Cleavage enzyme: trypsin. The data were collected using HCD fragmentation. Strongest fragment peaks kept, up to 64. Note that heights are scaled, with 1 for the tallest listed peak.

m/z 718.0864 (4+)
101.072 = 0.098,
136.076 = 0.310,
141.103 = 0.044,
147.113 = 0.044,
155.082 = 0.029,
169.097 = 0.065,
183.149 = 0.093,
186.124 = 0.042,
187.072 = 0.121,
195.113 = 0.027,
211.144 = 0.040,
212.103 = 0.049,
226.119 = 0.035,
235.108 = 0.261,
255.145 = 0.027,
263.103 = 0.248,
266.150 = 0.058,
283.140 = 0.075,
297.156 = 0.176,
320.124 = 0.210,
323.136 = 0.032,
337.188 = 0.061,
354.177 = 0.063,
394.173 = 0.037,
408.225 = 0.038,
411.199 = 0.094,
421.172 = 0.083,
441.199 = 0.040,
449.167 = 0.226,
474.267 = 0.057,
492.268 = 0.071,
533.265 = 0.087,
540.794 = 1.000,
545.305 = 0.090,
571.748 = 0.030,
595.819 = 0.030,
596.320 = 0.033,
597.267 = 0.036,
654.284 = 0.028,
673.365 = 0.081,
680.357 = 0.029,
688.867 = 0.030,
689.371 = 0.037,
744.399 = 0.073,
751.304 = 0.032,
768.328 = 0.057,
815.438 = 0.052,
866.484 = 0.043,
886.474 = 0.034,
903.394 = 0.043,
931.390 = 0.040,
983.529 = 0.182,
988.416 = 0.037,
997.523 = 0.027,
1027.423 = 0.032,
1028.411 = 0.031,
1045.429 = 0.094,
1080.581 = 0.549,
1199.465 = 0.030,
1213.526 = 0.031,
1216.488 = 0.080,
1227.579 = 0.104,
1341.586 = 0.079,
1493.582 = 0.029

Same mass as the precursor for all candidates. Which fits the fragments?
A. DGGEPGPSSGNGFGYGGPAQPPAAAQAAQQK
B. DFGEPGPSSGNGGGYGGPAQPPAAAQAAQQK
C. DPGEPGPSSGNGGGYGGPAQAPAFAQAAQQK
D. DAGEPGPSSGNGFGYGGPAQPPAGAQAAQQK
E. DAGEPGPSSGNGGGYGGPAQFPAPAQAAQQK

Best fit: B

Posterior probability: 99%
Ions assigned: 147.113 = y1+; 474.267 = y4+; 545.305 = y5+; 673.365 = y6+; 337.188 = y6++; 744.399 = y7+; 815.438 = y8+; 408.225 = y8++; 886.474 = y9+; 983.529 = y10+; 492.268 = y10++; 1080.581 = y11+; 540.794 = y11++; 688.867 = y14++; 263.103 = b2+; 320.124 = b3+; 449.167 = b4+; 1045.429 = b11+; 1216.488 = b14+; 1493.582 = b17+; 680.357 = y14-NH3++; 1199.465 = b14-NH3+; 235.108 = a2+; 421.172 = a4+; 141.103 = int. PA-CO; 155.082 = int. PG; 169.097 = int. PA; 187.072 = int. GE; 195.113 = int. PP; 212.103 = int. GGP; 226.119 = int. QP; 266.150 = int. PPA; 283.140 = int. GGPA; 297.156 = int. PAQ; 354.177 = int. GPAQ; 101.072 = immonium Q; 136.076 = immonium Y; 689.371 = y14++ isotope